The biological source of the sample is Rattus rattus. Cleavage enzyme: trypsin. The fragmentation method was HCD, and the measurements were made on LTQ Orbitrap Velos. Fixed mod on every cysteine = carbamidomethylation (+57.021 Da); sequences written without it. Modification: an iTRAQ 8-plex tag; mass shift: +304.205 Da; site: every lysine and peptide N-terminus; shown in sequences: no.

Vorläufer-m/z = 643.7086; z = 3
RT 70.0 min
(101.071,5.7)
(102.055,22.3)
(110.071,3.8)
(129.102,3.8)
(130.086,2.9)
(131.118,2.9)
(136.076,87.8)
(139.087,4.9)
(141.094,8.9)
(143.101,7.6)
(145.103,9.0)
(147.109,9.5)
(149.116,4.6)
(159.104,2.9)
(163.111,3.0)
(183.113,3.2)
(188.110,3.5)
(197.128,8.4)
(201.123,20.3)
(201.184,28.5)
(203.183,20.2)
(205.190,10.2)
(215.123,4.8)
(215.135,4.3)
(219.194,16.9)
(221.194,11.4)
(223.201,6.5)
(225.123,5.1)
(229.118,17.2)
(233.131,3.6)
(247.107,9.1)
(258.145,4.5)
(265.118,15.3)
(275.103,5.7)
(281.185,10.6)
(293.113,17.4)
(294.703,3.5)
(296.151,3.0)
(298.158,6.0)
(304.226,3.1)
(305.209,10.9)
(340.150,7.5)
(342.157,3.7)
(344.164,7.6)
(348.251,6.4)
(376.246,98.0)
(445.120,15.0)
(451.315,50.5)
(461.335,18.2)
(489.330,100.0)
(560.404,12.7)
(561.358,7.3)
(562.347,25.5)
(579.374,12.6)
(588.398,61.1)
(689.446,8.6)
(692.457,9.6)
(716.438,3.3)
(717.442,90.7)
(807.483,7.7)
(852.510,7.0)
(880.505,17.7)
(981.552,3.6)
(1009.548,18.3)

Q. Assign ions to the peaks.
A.
y(1)	451.315
y(2)	579.374
y(3)	692.457
y(4)	807.483
b(1)	376.246
b(2)	489.330
b(3)	588.398
b(4)	717.442
b(5)	880.505
b(6)	1009.548
y(2)-H2O	561.358
y(2)-NH3	562.347
a(1)	348.251
a(2)	461.335
a(3)	560.404
a(4)	689.446
a(5)	852.510
a(6)	981.552
VE-CO internal	201.123
VE internal	229.118
EY-CO internal	265.118
EY-H2O internal	275.103
EY internal	293.113
immonium Q	101.071
immonium E	102.055
immonium Y	136.076
tag ion	305.209

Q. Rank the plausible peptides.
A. ALVEYEIDLQK
ID confidence: 99%

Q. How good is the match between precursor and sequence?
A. From the calculated m/z, 643.7099, an error of -2.1 ppm follows.

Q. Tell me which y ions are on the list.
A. y1, y2, y3 and y4.

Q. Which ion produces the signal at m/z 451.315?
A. The ion observed at m/z 451.315 is y(1). It represents the last residue (K), charge 1+.